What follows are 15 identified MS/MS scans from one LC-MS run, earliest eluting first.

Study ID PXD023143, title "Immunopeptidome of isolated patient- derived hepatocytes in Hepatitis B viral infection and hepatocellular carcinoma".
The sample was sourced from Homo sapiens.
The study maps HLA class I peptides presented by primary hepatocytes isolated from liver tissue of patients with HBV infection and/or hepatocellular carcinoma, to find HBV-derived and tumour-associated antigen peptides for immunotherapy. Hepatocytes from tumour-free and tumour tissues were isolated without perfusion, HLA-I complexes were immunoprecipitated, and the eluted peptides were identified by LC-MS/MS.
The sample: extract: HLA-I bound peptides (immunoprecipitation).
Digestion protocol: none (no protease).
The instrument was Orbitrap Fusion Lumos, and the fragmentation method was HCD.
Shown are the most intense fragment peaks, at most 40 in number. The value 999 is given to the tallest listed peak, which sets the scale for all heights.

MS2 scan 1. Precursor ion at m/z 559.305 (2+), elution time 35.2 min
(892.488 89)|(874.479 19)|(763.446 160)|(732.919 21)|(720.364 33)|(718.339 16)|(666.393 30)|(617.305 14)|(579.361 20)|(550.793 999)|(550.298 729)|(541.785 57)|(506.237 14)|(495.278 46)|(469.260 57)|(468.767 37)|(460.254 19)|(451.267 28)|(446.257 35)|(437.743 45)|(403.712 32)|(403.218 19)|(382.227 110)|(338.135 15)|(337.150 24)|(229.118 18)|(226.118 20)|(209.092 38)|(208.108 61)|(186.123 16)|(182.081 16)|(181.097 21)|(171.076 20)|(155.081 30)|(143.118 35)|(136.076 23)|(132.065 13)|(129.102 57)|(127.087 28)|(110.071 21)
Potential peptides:
- QPEPSKRLY | 99%
Elemental formula: C50H80N14O15
Calculated monoisotopic mass: 1116.5928 Da
Intensity explained: 84%
Marked peaks:
(892.488 89) y7|(874.479 19) y7-H2O|(763.446 160) y6|(732.919 21) ?|(720.364 33) ?|(718.339 16) ?|(666.393 30) y5|(617.305 14) ?|(579.361 20) y4|(550.793 999) parent-NH3^2|(550.298 729) parent-H2O^2|(541.785 57) ?|(506.237 14) ?|(495.278 46) y8^2|(469.260 57) ?|(468.767 37) b8^2|(460.254 19) b8-NH3^2|(451.267 28) y3|(446.257 35) ?|(437.743 45) y7-H2O^2|(403.712 32) b7-NH3^2|(403.218 19) b7-H2O^2|(382.227 110) y6^2|(338.135 15) b3-NH3|(337.150 24) b3-H2O|(229.118 18) ?|(226.118 20) b2|(209.092 38) b2-NH3|(208.108 61) b2-H2O|(186.123 16) ?|(182.081 16) y1|(181.097 21) ?|(171.076 20) ?|(155.081 30) ?|(143.118 35) ?|(136.076 23) Y immonium|(132.065 13) ?|(129.102 57) ?|(127.087 28) ?|(110.071 21) ?

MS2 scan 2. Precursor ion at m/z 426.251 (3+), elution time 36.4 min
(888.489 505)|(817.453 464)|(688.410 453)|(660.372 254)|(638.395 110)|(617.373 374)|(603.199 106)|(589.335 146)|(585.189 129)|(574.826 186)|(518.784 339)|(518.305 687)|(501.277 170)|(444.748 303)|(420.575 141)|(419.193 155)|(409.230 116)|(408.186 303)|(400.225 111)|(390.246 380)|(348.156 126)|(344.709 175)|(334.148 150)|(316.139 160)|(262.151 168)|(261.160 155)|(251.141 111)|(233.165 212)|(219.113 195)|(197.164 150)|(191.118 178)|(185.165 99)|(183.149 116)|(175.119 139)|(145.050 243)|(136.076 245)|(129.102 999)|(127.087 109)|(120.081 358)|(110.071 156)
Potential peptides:
- KLFAEAVQKSR | 99%
Elemental formula: C57H97N17O16
Calculated monoisotopic mass: 1275.7299 Da
Intensity explained: 65%
Marked peaks:
(888.489 505) y8|(817.453 464) y7|(688.410 453) y6|(660.372 254) b6|(638.395 110) ?|(617.373 374) y5|(603.199 106) ?|(589.335 146) b5|(585.189 129) ?|(574.826 186) y10^2|(518.784 339) ?|(518.305 687) y4|(501.277 170) y4-NH3|(444.748 303) y8^2|(420.575 141) parent-NH3^3|(419.193 155) internal FAEA|(409.230 116) y7^2|(408.186 303) ?|(400.225 111) y7-H2O^2|(390.246 380) y3|(348.156 126) internal FAE|(344.709 175) y6^2|(334.148 150) ?|(316.139 160) ?|(262.151 168) y2|(261.160 155) internal LF|(251.141 111) y4-NH3^2|(233.165 212) internal LF-CO|(219.113 195) internal FA|(197.164 150) ?|(191.118 178) internal FA-CO|(185.165 99) ?|(183.149 116) ?|(175.119 139) y1|(145.050 243) ?|(136.076 245) ?|(129.102 999) ?|(127.087 109) ?|(120.081 358) F immonium|(110.071 156) ?

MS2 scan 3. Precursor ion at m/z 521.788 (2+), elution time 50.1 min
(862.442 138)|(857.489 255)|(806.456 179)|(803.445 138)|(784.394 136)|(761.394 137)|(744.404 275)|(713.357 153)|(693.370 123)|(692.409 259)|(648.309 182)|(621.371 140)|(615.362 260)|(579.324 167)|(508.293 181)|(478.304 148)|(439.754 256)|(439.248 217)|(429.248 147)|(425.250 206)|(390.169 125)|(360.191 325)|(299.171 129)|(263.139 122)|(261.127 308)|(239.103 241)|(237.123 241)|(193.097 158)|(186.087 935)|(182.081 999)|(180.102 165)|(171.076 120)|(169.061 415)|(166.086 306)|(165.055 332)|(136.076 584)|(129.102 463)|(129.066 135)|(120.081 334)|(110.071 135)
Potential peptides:
- GQIEHKLAF | 99%
Elemental formula: C48H75N13O13
Calculated monoisotopic mass: 1041.5607 Da
Intensity explained: 40%
Marked peaks:
(862.442 138) ?|(857.489 255) y7|(806.456 179) b7|(803.445 138) ?|(784.394 136) ?|(761.394 137) ?|(744.404 275) y6|(713.357 153) ?|(693.370 123) b6|(692.409 259) ?|(648.309 182) ?|(621.371 140) ?|(615.362 260) y5|(579.324 167) ?|(508.293 181) ?|(478.304 148) y4|(439.754 256) ?|(439.248 217) b8^2|(429.248 147) y7^2|(425.250 206) ?|(390.169 125) ?|(360.191 325) ?|(299.171 129) b3|(263.139 122) ?|(261.127 308) ?|(239.103 241) ?|(237.123 241) y2|(193.097 158) ?|(186.087 935) b2|(182.081 999) ?|(180.102 165) ?|(171.076 120) ?|(169.061 415) b2-NH3|(166.086 306) y1|(165.055 332) ?|(136.076 584) ?|(129.102 463) ?|(129.066 135) ?|(120.081 334) F immonium|(110.071 135) H immonium

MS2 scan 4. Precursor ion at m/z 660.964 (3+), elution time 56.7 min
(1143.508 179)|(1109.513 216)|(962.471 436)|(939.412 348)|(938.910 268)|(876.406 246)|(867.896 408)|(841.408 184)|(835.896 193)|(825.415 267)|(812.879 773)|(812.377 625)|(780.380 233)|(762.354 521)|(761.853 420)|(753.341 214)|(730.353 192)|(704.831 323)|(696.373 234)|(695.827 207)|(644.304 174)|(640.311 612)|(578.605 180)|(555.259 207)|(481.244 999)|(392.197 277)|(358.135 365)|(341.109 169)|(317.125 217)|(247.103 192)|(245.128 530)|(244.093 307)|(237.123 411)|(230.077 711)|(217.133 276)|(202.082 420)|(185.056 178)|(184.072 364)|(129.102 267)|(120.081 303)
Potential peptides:
- NDQTNEGIM(ox)HESKPFFA | 99%
Elemental formula: C85H125N23O30S
Calculated monoisotopic mass: 1979.8683 Da
Intensity explained: 78%
Marked peaks:
(1143.508 179) ?|(1109.513 216) y9|(962.471 436) y8|(939.412 348) ?|(938.910 268) ?|(876.406 246) y15^2|(867.896 408) y15-NH3^2|(841.408 184) ?|(835.896 193) ?|(825.415 267) y7|(812.879 773) y14^2 isotope|(812.377 625) y14^2|(780.380 233) y14-CH4SO^2|(762.354 521) y13^2 isotope|(761.853 420) y13^2|(753.341 214) y13-NH3^2|(730.353 192) ?|(704.831 323) y12^2|(696.373 234) y6|(695.827 207) y12-H2O^2|(644.304 174) ?|(640.311 612) y11^2|(578.605 180) ?|(555.259 207) y9^2|(481.244 999) y4|(392.197 277) internal PFF|(358.135 365) b3|(341.109 169) b3-NH3|(317.125 217) ?|(247.103 192) ?|(245.128 530) internal PF|(244.093 307) internal DQ|(237.123 411) y2|(230.077 711) b2|(217.133 276) internal PF-CO|(202.082 420) a2|(185.056 178) ?|(184.072 364) ?|(129.102 267) ?|(120.081 303) F immonium

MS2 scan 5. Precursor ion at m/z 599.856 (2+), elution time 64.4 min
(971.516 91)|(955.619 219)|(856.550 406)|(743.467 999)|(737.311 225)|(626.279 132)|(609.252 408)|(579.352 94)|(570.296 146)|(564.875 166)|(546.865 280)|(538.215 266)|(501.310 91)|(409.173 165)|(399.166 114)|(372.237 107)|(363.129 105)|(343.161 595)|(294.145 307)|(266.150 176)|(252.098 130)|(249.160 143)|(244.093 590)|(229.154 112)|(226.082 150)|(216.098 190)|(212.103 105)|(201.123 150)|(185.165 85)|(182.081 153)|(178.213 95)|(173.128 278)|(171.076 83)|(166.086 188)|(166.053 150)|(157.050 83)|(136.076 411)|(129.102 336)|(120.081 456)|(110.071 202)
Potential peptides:
- NEVIPVTVTVK | 90%
Elemental formula: C54H95N13O17
Calculated monoisotopic mass: 1197.6969 Da
Intensity explained: 40%
Marked peaks:
(971.516 91) ?|(955.619 219) y9|(856.550 406) y8|(743.467 999) y7|(737.311 225) ?|(626.279 132) ?|(609.252 408) ?|(579.352 94) ?|(570.296 146) ?|(564.875 166) ?|(546.865 280) ?|(538.215 266) ?|(501.310 91) ?|(409.173 165) ?|(399.166 114) ?|(372.237 107) y7^2|(363.129 105) ?|(343.161 595) b3|(294.145 307) ?|(266.150 176) ?|(252.098 130) ?|(249.160 143) ?|(244.093 590) b2|(229.154 112) y2-NH3|(226.082 150) b2-H2O|(216.098 190) a2|(212.103 105) ?|(201.123 150) ?|(185.165 85) ?|(182.081 153) ?|(178.213 95) ?|(173.128 278) ?|(171.076 83) ?|(166.086 188) ?|(166.053 150) ?|(157.050 83) ?|(136.076 411) ?|(129.102 336) y1-H2O|(120.081 456) ?|(110.071 202) ?

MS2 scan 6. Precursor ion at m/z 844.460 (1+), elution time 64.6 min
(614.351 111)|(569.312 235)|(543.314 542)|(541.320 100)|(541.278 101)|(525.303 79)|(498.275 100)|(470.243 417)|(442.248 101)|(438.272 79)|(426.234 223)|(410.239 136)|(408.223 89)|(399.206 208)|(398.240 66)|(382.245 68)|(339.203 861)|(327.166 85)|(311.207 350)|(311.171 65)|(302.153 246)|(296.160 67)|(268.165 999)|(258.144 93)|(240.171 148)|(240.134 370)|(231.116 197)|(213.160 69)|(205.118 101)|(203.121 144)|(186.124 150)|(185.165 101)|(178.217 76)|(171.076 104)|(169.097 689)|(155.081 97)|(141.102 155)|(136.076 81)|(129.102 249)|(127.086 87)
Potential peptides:
- MVAPAVASV | 99%
Elemental formula: C37H65N9O11S
Calculated monoisotopic mass: 843.4524 Da
Intensity explained: 61%
Marked peaks:
(614.351 111) y7|(569.312 235) b6|(543.314 542) y6|(541.320 100) a6|(541.278 101) ?|(525.303 79) y6-H2O|(498.275 100) ?|(470.243 417) b5|(442.248 101) a5|(438.272 79) ?|(426.234 223) internal PAVAS|(410.239 136) ?|(408.223 89) ?|(399.206 208) b4|(398.240 66) ?|(382.245 68) ?|(339.203 861) internal VAPA|(327.166 85) ?|(311.207 350) ?|(311.171 65) ?|(302.153 246) b3|(296.160 67) ?|(268.165 999) internal VAP|(258.144 93) y3-H2O|(240.171 148) ?|(240.134 370) internal APA|(231.116 197) b2|(213.160 69) ?|(205.118 101) y2|(203.121 144) a2|(186.124 150) ?|(185.165 101) ?|(178.217 76) ?|(171.076 104) ?|(169.097 689) ?|(155.081 97) ?|(141.102 155) ?|(136.076 81) ?|(129.102 249) ?|(127.086 87) ?

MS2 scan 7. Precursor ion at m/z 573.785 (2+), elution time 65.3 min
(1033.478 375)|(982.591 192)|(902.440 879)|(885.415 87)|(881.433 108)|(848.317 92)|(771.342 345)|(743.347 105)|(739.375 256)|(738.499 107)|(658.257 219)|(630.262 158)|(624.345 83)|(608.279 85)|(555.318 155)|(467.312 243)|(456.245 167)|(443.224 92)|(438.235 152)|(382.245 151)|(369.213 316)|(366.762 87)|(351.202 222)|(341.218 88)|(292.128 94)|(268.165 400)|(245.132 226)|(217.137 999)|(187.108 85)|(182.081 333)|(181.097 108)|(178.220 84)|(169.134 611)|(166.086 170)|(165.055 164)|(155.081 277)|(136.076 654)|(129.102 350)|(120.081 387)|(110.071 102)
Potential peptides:
- IMYDQNHLL | 99%
Elemental formula: C51H79N13O15S
Calculated monoisotopic mass: 1145.5539 Da
Intensity explained: 39%
Marked peaks:
(1033.478 375) y8|(982.591 192) ?|(902.440 879) y7|(885.415 87) y7-NH3|(881.433 108) ?|(848.317 92) ?|(771.342 345) ?|(743.347 105) ?|(739.375 256) y6|(738.499 107) ?|(658.257 219) ?|(630.262 158) ?|(624.345 83) y5|(608.279 85) ?|(555.318 155) ?|(467.312 243) ?|(456.245 167) ?|(443.224 92) ?|(438.235 152) ?|(382.245 151) y3|(369.213 316) ?|(366.762 87) ?|(351.202 222) ?|(341.218 88) ?|(292.128 94) ?|(268.165 400) ?|(245.132 226) b2|(217.137 999) a2|(187.108 85) ?|(182.081 333) ?|(181.097 108) ?|(178.220 84) ?|(169.134 611) ?|(166.086 170) ?|(165.055 164) ?|(155.081 277) ?|(136.076 654) Y immonium|(129.102 350) ?|(120.081 387) ?|(110.071 102) H immonium

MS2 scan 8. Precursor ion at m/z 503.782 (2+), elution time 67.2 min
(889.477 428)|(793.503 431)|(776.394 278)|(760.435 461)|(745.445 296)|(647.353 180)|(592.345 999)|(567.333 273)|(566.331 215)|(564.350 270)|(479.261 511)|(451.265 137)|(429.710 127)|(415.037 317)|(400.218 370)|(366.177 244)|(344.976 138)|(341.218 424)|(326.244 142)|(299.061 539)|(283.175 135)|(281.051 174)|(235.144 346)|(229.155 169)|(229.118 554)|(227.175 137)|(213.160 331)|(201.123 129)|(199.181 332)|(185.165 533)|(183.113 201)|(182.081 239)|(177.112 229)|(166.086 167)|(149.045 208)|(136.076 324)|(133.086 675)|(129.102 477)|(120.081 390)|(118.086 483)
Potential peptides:
- ILDHLPAEV | 99%
Elemental formula: C46H75N11O14
Calculated monoisotopic mass: 1005.5495 Da
Intensity explained: 36%
Marked peaks:
(889.477 428) b8|(793.503 431) ?|(776.394 278) ?|(760.435 461) b7|(745.445 296) ?|(647.353 180) y6-H2O|(592.345 999) b5|(567.333 273) ?|(566.331 215) ?|(564.350 270) a5|(479.261 511) b4|(451.265 137) a4|(429.710 127) ?|(415.037 317) ?|(400.218 370) ?|(366.177 244) internal LDH|(344.976 138) ?|(341.218 424) ?|(326.244 142) ?|(299.061 539) ?|(283.175 135) ?|(281.051 174) ?|(235.144 346) ?|(229.155 169) ?|(229.118 554) y2-H2O|(227.175 137) b2|(213.160 331) ?|(201.123 129) ?|(199.181 332) a2|(185.165 533) ?|(183.113 201) ?|(182.081 239) ?|(177.112 229) ?|(166.086 167) ?|(149.045 208) ?|(136.076 324) ?|(133.086 675) ?|(129.102 477) ?|(120.081 390) ?|(118.086 483) y1

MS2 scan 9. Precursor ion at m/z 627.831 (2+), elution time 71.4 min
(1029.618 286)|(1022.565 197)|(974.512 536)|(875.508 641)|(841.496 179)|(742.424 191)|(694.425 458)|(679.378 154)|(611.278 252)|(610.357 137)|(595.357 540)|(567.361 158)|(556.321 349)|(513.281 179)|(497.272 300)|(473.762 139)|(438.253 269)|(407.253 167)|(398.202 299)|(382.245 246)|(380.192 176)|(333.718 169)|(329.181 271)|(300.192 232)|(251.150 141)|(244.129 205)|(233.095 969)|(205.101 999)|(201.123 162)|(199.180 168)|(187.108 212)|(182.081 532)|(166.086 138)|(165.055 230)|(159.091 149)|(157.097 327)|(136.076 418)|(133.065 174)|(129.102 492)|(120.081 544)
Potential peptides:
- TMFPVGKNVVY | 99%
Elemental formula: C59H91N13O15S
Calculated monoisotopic mass: 1253.6478 Da
Intensity explained: 50%
Marked peaks:
(1029.618 286) ?|(1022.565 197) y9|(974.512 536) b9|(875.508 641) ?|(841.496 179) ?|(742.424 191) ?|(694.425 458) ?|(679.378 154) y6|(611.278 252) ?|(610.357 137) ?|(595.357 540) internal PVGKNV|(567.361 158) ?|(556.321 349) ?|(513.281 179) ?|(497.272 300) ?|(473.762 139) ?|(438.253 269) y8^2|(407.253 167) ?|(398.202 299) ?|(382.245 246) internal PVGK|(380.192 176) ?|(333.718 169) ?|(329.181 271) ?|(300.192 232) ?|(251.150 141) ?|(244.129 205) ?|(233.095 969) b2|(205.101 999) a2|(201.123 162) ?|(199.180 168) ?|(187.108 212) ?|(182.081 532) y1|(166.086 138) ?|(165.055 230) ?|(159.091 149) ?|(157.097 327) internal VG|(136.076 418) Y immonium|(133.065 174) ?|(129.102 492) internal VG-CO|(120.081 544) F immonium

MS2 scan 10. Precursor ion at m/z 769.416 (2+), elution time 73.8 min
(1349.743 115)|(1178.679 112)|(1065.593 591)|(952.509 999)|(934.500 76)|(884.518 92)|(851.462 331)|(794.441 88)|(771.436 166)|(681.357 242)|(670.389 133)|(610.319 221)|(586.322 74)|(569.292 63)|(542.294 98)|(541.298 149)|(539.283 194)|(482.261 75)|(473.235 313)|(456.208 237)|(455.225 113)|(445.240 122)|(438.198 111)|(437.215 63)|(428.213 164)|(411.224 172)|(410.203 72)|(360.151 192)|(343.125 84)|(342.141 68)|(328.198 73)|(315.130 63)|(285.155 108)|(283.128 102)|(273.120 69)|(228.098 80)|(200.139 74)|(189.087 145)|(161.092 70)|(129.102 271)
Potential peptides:
- STGNLITGLAAGAKTY | 99%
Elemental formula: C67H112N18O23
Calculated monoisotopic mass: 1536.8148 Da
Intensity explained: 79%
Marked peaks:
(1349.743 115) y14|(1178.679 112) y12|(1065.593 591) y11|(952.509 999) y10|(934.500 76) y10-H2O|(884.518 92) ?|(851.462 331) y9|(794.441 88) y8|(771.436 166) ?|(681.357 242) y7|(670.389 133) ?|(610.319 221) y6|(586.322 74) b6|(569.292 63) b6-NH3|(542.294 98) ?|(541.298 149) ?|(539.283 194) y5|(482.261 75) y4|(473.235 313) b5|(456.208 237) b5-NH3|(455.225 113) b5-H2O|(445.240 122) a5|(438.198 111) ?|(437.215 63) ?|(428.213 164) ?|(411.224 172) y3|(410.203 72) ?|(360.151 192) b4|(343.125 84) b4-NH3|(342.141 68) b4-H2O|(328.198 73) internal AGAK|(315.130 63) ?|(285.155 108) internal GNL|(283.128 102) y2|(273.120 69) internal TGN|(228.098 80) b3-H2O|(200.139 74) internal AK|(189.087 145) b2|(161.092 70) a2|(129.102 271) ?

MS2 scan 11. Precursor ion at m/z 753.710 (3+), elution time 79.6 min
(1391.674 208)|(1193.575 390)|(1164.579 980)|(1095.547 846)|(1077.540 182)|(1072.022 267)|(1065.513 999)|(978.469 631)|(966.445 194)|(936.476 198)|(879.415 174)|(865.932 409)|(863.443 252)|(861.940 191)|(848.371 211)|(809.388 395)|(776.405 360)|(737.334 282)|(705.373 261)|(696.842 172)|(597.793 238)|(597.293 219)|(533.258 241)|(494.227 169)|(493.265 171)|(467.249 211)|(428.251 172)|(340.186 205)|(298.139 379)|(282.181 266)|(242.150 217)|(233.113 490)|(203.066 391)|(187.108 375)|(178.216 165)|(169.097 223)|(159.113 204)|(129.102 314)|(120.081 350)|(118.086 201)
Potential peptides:
- VSLQWGHQEVPAKFNFASDV | 90%
Elemental formula: C104H151N27O30
Calculated monoisotopic mass: 2258.1120 Da
Intensity explained: 54%
Marked peaks:
(1391.674 208) ?|(1193.575 390) ?|(1164.579 980) b10|(1095.547 846) y10|(1077.540 182) y10-H2O|(1072.022 267) y19-NH3^2|(1065.513 999) b9|(978.469 631) ?|(966.445 194) ?|(936.476 198) b8|(879.415 174) ?|(865.932 409) ?|(863.443 252) ?|(861.940 191) ?|(848.371 211) ?|(809.388 395) ?|(776.405 360) ?|(737.334 282) ?|(705.373 261) internal PAKFNF|(696.842 172) ?|(597.793 238) ?|(597.293 219) ?|(533.258 241) b9^2|(494.227 169) ?|(493.265 171) ?|(467.249 211) ?|(428.251 172) b4|(340.186 205) ?|(298.139 379) ?|(282.181 266) b3-H2O|(242.150 217) internal LQ|(233.113 490) y2|(203.066 391) internal SD|(187.108 375) b2|(178.216 165) ?|(169.097 223) b2-H2O|(159.113 204) a2|(129.102 314) ?|(120.081 350) F immonium|(118.086 201) y1

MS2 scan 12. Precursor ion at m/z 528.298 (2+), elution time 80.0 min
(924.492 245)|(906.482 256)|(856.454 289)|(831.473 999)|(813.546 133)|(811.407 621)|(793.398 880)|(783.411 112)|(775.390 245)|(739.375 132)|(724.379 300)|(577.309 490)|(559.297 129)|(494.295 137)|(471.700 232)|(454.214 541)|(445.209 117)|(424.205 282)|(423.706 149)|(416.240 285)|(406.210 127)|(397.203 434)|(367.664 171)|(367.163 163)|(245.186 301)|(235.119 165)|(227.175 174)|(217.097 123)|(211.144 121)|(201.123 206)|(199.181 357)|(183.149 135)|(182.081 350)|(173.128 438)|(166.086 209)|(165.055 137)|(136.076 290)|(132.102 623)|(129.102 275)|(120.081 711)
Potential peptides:
- HPITQFSLL | 99%
Elemental formula: C50H78N12O13
Calculated monoisotopic mass: 1054.5811 Da
Intensity explained: 54%
Marked peaks:
(924.492 245) b8|(906.482 256) b8-H2O|(856.454 289) ?|(831.473 999) ?|(813.546 133) ?|(811.407 621) b7|(793.398 880) b7-H2O|(783.411 112) a7|(775.390 245) ?|(739.375 132) ?|(724.379 300) b6|(577.309 490) b5|(559.297 129) b5-H2O|(494.295 137) ?|(471.700 232) ?|(454.214 541) ?|(445.209 117) ?|(424.205 282) ?|(423.706 149) ?|(416.240 285) ?|(406.210 127) b7^2|(397.203 434) b7-H2O^2|(367.664 171) ?|(367.163 163) ?|(245.186 301) y2|(235.119 165) b2|(227.175 174) y2-H2O|(217.097 123) ?|(211.144 121) internal PI|(201.123 206) internal SL|(199.181 357) ?|(183.149 135) internal PI-CO|(182.081 350) ?|(173.128 438) internal SL-CO|(166.086 209) ?|(165.055 137) ?|(136.076 290) ?|(132.102 623) y1|(129.102 275) ?|(120.081 711) F immonium

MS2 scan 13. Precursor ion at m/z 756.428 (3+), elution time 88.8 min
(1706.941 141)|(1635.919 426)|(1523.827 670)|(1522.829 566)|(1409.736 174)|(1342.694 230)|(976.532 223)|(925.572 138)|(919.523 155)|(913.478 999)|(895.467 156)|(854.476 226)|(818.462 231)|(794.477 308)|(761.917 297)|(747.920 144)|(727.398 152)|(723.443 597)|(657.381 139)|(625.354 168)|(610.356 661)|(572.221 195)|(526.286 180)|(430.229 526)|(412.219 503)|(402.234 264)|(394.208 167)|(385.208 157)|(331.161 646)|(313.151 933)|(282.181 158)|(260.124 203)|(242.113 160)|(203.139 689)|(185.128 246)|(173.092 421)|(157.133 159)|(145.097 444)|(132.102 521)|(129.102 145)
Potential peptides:
- TASAVPLAKTDTWPKDVGILAL | 90%
Elemental formula: C104H171N25O31
Calculated monoisotopic mass: 2266.2573 Da
Intensity explained: 54%
Marked peaks:
(1706.941 141) ?|(1635.919 426) ?|(1523.827 670) ?|(1522.829 566) ?|(1409.736 174) ?|(1342.694 230) b13|(976.532 223) b19^2|(925.572 138) y9|(919.523 155) y17^2|(913.478 999) ?|(895.467 156) ?|(854.476 226) ?|(818.462 231) ?|(794.477 308) ?|(761.917 297) ?|(747.920 144) ?|(727.398 152) ?|(723.443 597) ?|(657.381 139) ?|(625.354 168) ?|(610.356 661) internal PKDVGI|(572.221 195) ?|(526.286 180) ?|(430.229 526) b5|(412.219 503) b5-H2O|(402.234 264) a5|(394.208 167) ?|(385.208 157) internal DVGI|(331.161 646) b4|(313.151 933) b4-H2O|(282.181 158) internal PLA|(260.124 203) b3|(242.113 160) b3-H2O|(203.139 689) y2|(185.128 246) y2-H2O|(173.092 421) b2|(157.133 159) ?|(145.097 444) a2|(132.102 521) y1|(129.102 145) ?

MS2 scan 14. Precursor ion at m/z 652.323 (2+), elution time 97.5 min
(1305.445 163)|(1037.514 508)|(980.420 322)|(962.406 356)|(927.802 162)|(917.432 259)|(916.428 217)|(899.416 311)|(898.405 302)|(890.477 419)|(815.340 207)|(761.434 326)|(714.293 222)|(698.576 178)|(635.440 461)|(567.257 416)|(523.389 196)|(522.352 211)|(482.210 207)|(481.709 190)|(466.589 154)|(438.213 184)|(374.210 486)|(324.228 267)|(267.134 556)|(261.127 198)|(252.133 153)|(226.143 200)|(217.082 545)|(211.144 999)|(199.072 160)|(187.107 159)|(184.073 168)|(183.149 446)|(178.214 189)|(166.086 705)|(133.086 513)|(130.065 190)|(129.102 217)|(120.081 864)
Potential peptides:
- LPLPPGWEM(ox)TF | 99%
Elemental formula: C63H90N12O16S
Calculated monoisotopic mass: 1302.6318 Da
Intensity explained: 52%
Marked peaks:
(1305.445 163) ?|(1037.514 508) b9|(980.420 322) y8|(962.406 356) y8-H2O|(927.802 162) ?|(917.432 259) ?|(916.428 217) ?|(899.416 311) ?|(898.405 302) ?|(890.477 419) b8|(815.340 207) ?|(761.434 326) b7|(714.293 222) internal PPGWEM(ox)|(698.576 178) ?|(635.440 461) ?|(567.257 416) internal PPGWE|(523.389 196) ?|(522.352 211) ?|(482.210 207) ?|(481.709 190) ?|(466.589 154) ?|(438.213 184) internal PPGW|(374.210 486) ?|(324.228 267) b3|(267.134 556) y2|(261.127 198) ?|(252.133 153) internal PPG|(226.143 200) ?|(217.082 545) ?|(211.144 999) b2|(199.072 160) ?|(187.107 159) ?|(184.073 168) ?|(183.149 446) a2|(178.214 189) ?|(166.086 705) y1|(133.086 513) ?|(130.065 190) ?|(129.102 217) ?|(120.081 864) F immonium

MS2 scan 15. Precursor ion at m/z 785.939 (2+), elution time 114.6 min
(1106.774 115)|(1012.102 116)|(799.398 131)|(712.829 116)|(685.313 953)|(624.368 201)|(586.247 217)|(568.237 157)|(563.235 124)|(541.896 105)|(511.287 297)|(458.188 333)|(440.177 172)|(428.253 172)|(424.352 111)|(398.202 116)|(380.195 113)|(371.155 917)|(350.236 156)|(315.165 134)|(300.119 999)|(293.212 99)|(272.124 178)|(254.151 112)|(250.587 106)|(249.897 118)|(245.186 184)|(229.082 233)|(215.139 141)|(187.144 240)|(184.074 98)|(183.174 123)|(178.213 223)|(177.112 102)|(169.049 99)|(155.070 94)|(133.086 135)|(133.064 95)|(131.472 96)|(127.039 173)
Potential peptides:
- (ac)-ADAASQVLLGSGLTIL | 90%
Elemental formula: C69H119N17O24
Calculated monoisotopic mass: 1569.8614 Da
Intensity explained: 60%
Marked peaks:
(1106.774 115) ?|(1012.102 116) ?|(799.398 131) ?|(712.829 116) ?|(685.313 953) b7|(624.368 201) ?|(586.247 217) b6|(568.237 157) b6-H2O|(563.235 124) ?|(541.896 105) ?|(511.287 297) ?|(458.188 333) b5|(440.177 172) b5-H2O|(428.253 172) internal SQVL|(424.352 111) ?|(398.202 116) ?|(380.195 113) ?|(371.155 917) b4|(350.236 156) ?|(315.165 134) internal SQV|(300.119 999) b3|(293.212 99) ?|(272.124 178) a3|(254.151 112) ?|(250.587 106) ?|(249.897 118) ?|(245.186 184) y2|(229.082 233) b2|(215.139 141) internal LT|(187.144 240) internal LT-CO|(184.074 98) ?|(183.174 123) ?|(178.213 223) ?|(177.112 102) ?|(169.049 99) ?|(155.070 94) ?|(133.086 135) ?|(133.064 95) ?|(131.472 96) ?|(127.039 173) ?